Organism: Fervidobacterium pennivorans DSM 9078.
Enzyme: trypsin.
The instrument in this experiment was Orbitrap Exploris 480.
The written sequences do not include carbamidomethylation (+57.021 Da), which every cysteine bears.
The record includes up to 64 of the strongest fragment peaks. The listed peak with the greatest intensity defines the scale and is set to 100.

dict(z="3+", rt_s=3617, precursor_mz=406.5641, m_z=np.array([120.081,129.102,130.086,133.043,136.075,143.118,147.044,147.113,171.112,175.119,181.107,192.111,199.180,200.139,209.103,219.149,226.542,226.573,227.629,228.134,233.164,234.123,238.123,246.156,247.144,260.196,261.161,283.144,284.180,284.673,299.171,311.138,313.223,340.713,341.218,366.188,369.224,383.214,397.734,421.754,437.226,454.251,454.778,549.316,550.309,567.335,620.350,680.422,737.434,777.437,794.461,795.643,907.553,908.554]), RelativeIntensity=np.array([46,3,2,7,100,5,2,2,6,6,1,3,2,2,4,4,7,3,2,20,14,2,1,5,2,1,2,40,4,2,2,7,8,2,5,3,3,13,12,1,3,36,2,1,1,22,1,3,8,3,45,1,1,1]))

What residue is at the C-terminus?
R (arginine).

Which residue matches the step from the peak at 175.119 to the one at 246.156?
The distance between the peaks is 71.037, which fits the residue mass of alanine (A), 71.037.

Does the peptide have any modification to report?
No, there is none to report.

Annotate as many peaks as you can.
120.08 → immonium F
136.08 → immonium Y
143.12 → internal-IG-CO
171.11 → internal-IG
175.12 → y1
181.11 → internal-AH-CO
192.11 → y3²⁺
209.10 → internal-AH
227.63 → y4²⁺
228.13 → internal-IGG
233.16 → internal-FI-CO
246.16 → y2
261.16 → internal-FI
283.14 → a2
311.14 → b2
340.71 → y6²⁺
341.22 → internal-IGGL
366.19 → y3-NH3
369.22 → y7²⁺
383.21 → y3
397.73 → y8²⁺
437.23 → y4-NH3
454.25 → y4
550.31 → y5-NH3
567.34 → y5
680.42 → y6
737.43 → y7
777.44 → y8-NH3
794.46 → y8
907.55 → y9
908.55 → y9 isotope

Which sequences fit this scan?
YFIGGLIAHAR (confident)

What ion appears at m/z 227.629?
m/z 227.629 is labelled y4²⁺, which refers to the last 4 residues (AHAR), charge 2+.